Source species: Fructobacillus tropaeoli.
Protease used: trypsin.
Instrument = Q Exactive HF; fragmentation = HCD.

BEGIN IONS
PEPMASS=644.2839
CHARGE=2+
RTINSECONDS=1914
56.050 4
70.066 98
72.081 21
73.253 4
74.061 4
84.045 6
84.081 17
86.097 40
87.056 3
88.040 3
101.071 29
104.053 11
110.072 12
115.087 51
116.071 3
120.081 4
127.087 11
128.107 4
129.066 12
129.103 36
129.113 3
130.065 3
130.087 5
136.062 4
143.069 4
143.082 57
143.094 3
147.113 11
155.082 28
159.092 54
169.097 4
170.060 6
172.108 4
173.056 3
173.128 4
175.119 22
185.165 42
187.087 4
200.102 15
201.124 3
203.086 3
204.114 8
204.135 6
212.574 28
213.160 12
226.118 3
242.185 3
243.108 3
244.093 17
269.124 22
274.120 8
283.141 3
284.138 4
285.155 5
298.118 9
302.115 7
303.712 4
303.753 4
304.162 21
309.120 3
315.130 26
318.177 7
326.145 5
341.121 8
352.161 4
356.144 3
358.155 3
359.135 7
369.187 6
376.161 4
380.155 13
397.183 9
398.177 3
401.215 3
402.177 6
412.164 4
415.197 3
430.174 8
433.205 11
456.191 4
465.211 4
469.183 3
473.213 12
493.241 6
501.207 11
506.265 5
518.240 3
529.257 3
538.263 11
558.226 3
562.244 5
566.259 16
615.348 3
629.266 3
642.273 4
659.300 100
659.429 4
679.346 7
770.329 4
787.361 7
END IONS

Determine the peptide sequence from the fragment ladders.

The precursor at m/z 644.2839 with charge 2+ has a neutral mass of 1286.553 Da.

y series | from C-terminus | start H2O + H+ (19.018):
y1 175.119: +156.101 = R
y2 304.162: +129.043 = E
y3 433.205: +129.043 = E
y4 562.244: +129.039 = E
y5 659.300: +97.056 = P
y6 787.361: +128.061 = Q
Last y ion to whole peptide (MH+): 500.20 = an unresolved gap

The b ladder begins at 1.007 (a proton) and is read from the N-terminus:
b2 143.082: +142.075 = maybe A + A
b3 200.102: +57.020 = G
b4 315.130: +115.028 = D
b5 501.207: +186.077 = W
b6 629.266: +128.059 = Q

Putting the steps together: {142.075}GDWQPEEER. This is not a full sequence.

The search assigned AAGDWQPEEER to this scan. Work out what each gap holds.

The gap of 142.075 is AA, calculated 142.074.
The peptide's calculated mass is 1286.553 Da.

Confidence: near certain
Peak assignments: y5 659.30, immonium P 70.07, b2 143.08, immonium W 159.09, a2 115.09, immonium Q 101.07, b4 315.13, y1 175.12, y2 304.16, int. AGD 244.09, b3 200.10, int. AG 129.07, a5 473.21, y3 433.21, b5 501.21, int. DW-CO 274.12, int. DWQ 430.17, y6 787.36, int. DW 302.12, int. GDW 359.14, immonium E-H2O 84.05, y4 562.24, y6-NH3 770.33, a3 172.11, y5-NH3 642.27, b6 629.27, immonium R 129.11, immonium D 88.04, int. PEE 356.14, int. QP 226.12, y3-H2O 415.20, int. GD 173.06